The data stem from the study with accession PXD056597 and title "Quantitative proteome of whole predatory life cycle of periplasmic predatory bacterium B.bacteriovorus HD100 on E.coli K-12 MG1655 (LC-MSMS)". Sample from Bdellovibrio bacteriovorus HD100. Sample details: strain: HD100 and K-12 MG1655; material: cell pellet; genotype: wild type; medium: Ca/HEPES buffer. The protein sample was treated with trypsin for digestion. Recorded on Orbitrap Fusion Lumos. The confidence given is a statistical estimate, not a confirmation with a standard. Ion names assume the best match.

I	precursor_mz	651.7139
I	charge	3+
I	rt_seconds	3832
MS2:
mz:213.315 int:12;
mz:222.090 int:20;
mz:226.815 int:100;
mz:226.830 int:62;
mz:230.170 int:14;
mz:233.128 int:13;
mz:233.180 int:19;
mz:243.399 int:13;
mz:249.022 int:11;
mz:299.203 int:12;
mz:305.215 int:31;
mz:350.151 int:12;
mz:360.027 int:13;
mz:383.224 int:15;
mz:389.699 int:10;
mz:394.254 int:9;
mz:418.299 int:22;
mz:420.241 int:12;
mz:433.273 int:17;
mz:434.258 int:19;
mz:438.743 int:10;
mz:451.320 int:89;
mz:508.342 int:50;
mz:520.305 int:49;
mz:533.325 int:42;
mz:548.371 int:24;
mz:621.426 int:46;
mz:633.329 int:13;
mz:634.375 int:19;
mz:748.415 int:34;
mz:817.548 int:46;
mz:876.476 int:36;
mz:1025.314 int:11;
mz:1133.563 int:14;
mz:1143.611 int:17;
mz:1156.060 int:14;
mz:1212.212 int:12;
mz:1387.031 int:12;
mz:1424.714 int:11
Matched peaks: y1 +K[TMTpro] (451.320) | y2 +G (508.342) | y3 +I (621.426) | y5 +PV (817.548) | b1 +[TMTpro]-Q (433.273) | b4 +VTD (748.415) | b5 +Q (876.476) | intact tag (305.215)
Candidate sequences:
1. [TMTpro]-QVTDQPYPVIGK[TMTpro]: 0.99
Mods: a TMTpro tag on the N-terminus and a TMTpro tag on K12; Precursor mass error: -1.5 ppm; Explained intensity: 36%; Order not fixed by the main ion series: V2-D4, P6-Y7, P8-V9